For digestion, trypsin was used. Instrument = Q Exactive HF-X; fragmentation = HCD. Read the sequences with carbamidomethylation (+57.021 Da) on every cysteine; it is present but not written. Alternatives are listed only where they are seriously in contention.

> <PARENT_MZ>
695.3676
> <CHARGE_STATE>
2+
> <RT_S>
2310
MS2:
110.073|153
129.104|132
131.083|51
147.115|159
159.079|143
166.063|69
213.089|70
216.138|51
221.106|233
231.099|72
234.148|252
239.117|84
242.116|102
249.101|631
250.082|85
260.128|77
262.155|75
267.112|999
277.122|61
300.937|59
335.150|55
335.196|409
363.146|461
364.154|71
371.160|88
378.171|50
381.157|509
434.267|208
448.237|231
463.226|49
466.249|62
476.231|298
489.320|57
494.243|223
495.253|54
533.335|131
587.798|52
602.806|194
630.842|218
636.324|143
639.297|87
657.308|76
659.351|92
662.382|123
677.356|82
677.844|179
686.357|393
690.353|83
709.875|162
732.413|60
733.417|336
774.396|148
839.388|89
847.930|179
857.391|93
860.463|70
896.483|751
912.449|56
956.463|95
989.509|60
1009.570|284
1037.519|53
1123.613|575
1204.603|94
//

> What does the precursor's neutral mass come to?
Result 1388.721 Da; calc: (m/z − 1.00728) × 2.

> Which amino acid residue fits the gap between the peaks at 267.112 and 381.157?
Gap 114.045: asparagine (N), residue mass 114.043.

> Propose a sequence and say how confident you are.
#1 EHNIYAEVVTSK | near certain, 99%

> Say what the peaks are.
267.112 [b2]; 896.483 [y8]; 249.101 [b2-H2O]; 1123.613 [y10]; 381.157 [b3]; 363.146 [b3-H2O]; 335.196 [y3]; 686.357 [precursor-H2O++]; 733.417 [y7]; 476.231 [b4-H2O]; 1009.570 [y9]; 234.148 [y2]; 494.243 [b4]; 630.842 [y11++]; 434.267 [y4]; 147.115 [y1]; 110.073 [imm. H]; 129.104 [y1-H2O]; 533.335 [y5]; 662.382 [y6]; 956.463 [b8]; 857.391 [b7]; 639.297 [b5-H2O]; 239.117 [a2]; 657.308 [b5]; 364.154 [internal YAE]; 466.249 [a4]; 1037.519 [b9-H2O]; 216.138 [y2-H2O]; 463.226 [internal YAEV]
Probably co-isolated: TGTEFETLSQEQQDKVSR (3+), giving 159.079 [b2]; 260.128 [b3]; 262.155 [y2]; 489.320 [y4]; 732.413 [y6]; 989.509 [y8]; 1204.603 [y10]